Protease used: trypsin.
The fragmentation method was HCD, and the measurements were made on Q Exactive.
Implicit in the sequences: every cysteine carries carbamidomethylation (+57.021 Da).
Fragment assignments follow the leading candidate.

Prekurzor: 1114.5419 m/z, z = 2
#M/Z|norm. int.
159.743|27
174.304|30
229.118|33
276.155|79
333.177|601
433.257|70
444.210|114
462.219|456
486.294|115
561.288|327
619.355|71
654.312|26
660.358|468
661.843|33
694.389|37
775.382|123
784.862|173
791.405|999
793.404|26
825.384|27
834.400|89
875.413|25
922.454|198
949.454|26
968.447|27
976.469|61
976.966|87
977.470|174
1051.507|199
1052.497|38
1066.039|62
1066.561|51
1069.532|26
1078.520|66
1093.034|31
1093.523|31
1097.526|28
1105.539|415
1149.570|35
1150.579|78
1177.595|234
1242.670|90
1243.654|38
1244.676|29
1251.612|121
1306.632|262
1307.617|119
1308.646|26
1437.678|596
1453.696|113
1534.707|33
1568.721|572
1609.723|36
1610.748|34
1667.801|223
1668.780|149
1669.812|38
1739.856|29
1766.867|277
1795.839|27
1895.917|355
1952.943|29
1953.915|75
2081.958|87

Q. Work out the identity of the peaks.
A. int. VE = 229.118 | y2 = 276.155 | y3 = 333.177 | b3 = 433.257 | y4-H2O = 444.210 | y4 = 462.219 | y5 = 561.288 | b5 = 619.355 | y6 = 660.358 | y7 = 775.382 | b14++ = 784.862 | b7 = 791.405 | b15-H2O++ = 825.384 | b15++ = 834.400 | b16-NH3++ = 875.413 | y8 = 922.454 | b18-NH3++ = 968.447 | y18++ = 976.469 | b18++ = 976.966 | b9 = 977.470 | y9 = 1051.507 | b10 = 1078.520 | precursor-H2O++ = 1105.539 | y10 = 1150.579 | b11 = 1177.595 | y11 = 1251.612 | b12 = 1306.632 | y13 = 1437.678 | b13 = 1453.696 | y14-H2O = 1534.707 | b14 = 1568.721 | y15 = 1609.723 | b15 = 1667.801 | b16 = 1766.867 | y17 = 1795.839 | b17 = 1895.917 | b18 = 1952.943 | b19 = 2081.958

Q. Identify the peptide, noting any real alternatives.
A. YLRSVGDGETVEFDVVEGEK
Chance of being right: 99%
Not ruled out: n/a